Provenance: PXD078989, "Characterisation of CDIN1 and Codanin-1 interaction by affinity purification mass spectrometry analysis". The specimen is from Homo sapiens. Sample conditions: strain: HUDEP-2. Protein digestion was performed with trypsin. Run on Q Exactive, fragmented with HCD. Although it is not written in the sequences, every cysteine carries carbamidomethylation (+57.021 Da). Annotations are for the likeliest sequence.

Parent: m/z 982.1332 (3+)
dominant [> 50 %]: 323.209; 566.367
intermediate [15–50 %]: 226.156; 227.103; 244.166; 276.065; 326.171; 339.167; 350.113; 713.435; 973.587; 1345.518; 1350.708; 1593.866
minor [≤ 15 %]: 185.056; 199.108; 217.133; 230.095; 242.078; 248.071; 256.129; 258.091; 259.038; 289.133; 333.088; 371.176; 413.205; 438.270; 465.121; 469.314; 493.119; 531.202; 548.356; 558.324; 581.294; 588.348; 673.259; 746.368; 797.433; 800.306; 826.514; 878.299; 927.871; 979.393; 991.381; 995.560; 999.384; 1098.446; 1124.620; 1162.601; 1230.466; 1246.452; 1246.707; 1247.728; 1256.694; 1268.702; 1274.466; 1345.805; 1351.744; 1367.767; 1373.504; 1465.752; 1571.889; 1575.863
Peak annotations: 244.166 = y2, 469.314 = y4, 566.367 = y5, 713.435 = y6, 826.514 = y7, 973.587 = y8, 1593.866 = y14, 797.433 = y14++, 1162.601 = y20++, 276.065 = b2, 333.088 = b3, 493.119 = b4, 878.299 = b7, 991.381 = b8, 800.306 = b13++, 226.156 = y2-H2O, 1575.863 = y14-H2O, 927.871 = b16-H2O++, 248.071 = a2, 465.121 = a4, 230.095 = internal PC-CO, 258.091 = internal PC, 289.133 = internal CK, 323.209 = internal PPK, 371.176 = internal PCI, 531.202 = internal PCIC
What it could be:
1. DCGCKPCICTVPEVSSVFIFPPKPK with a sodium ion in place of a proton (+21.982 Da) (unlocalised)	high